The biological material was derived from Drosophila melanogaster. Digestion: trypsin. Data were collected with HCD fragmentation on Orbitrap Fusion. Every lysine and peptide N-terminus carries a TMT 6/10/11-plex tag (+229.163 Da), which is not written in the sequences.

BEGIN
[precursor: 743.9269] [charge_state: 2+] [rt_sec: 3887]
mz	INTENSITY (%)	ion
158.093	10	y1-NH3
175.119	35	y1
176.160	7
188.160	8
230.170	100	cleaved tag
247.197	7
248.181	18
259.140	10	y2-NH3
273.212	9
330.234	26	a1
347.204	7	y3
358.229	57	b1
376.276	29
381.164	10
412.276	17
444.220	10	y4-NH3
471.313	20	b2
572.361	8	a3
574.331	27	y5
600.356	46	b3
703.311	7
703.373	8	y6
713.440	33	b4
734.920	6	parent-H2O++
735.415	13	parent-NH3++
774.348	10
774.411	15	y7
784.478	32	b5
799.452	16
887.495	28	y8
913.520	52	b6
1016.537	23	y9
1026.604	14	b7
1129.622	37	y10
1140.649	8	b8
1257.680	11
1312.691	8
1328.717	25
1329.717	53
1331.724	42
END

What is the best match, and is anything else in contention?
QLELAELNATR (0.99)

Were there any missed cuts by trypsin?
There are none.